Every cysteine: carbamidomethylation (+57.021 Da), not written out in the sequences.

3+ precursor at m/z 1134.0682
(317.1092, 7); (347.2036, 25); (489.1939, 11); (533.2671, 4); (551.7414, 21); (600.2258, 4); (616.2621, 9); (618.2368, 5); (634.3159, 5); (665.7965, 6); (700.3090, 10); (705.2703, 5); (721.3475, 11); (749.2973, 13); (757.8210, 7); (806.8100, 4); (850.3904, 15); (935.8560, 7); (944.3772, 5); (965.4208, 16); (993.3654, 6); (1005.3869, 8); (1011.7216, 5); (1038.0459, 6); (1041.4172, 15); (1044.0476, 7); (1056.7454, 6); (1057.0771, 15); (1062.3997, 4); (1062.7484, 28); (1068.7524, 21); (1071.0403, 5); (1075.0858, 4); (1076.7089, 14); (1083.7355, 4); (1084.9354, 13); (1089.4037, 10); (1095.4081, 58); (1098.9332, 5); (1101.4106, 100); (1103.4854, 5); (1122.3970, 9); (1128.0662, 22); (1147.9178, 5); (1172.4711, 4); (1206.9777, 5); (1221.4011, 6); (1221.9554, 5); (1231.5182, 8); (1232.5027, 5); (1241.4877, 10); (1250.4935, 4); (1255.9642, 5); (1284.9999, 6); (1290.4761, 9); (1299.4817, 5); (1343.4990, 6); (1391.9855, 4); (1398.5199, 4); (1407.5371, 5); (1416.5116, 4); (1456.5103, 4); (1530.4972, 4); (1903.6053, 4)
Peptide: TASNDESSS[Phospho]FDGHDEEDS[Phospho]VEHDESTADTAR (highly likely) or TASNDESS[Phospho]SFDGHDEEDS[Phospho]VEHDESTADTAR (less likely)
The peaks do not settle the modification site.
Backbone bonds with an ion: 19 of 29
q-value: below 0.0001
Precursor neutral mass: 3399.183 Da
Stretches of unproven order: T1-A2, S3-D5, S8-F10, G12-H13, A26-D27, T28-R30
Fragment matches (first sequence):
317.1092 int SND
347.2036 y3
489.1939 b5
533.2671 y5
551.7414 y10(2+)
600.2258 b6-H2O
616.2621 y11(2+)
618.2368 b6
634.3159 y6
665.7965 y12(2+)
700.3090 y13-H3PO4(2+)
705.2703 b7
721.3475 y7
749.2973 y13(2+)
757.8210 y14-H3PO4(2+)
806.8100 y14(2+)
850.3904 y8
935.8560 y16(2+)
944.3772 y17-H3PO4(2+)
965.4208 y9
993.3654 y17(2+)
1041.4172 y19-H3PO4(2+)
1076.7089 y28(3+)
1098.9332 y20-H3PO4(2+)
1101.4106 p-H3PO4(3+)
1128.0662 p-H2O(3+)
1147.9178 y20(2+)
1172.4711 y21-H3PO4(2+)
1221.4011 b11
1231.5182 y11
1255.9642 y22-H3PO4(2+)
1299.4817 y23-H3PO4(2+)
1391.9855 y24(2+)
1456.5103 y25(2+)
1530.4972 b14
1903.6053 b17

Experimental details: The sample was prepared from Arabidopsis thaliana. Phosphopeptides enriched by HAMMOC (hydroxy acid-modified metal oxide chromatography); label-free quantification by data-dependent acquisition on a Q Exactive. Sample details: strain: Col-0; genotype: wild type; material: root; treatment: abscisic acid (ABA); dose: 50 µM; time: 0 min; extract: phosphopeptide enrichment (HAMMOC). Protease: trypsin. The fragmentation method was HCD, and the measurements were made on Q Exactive.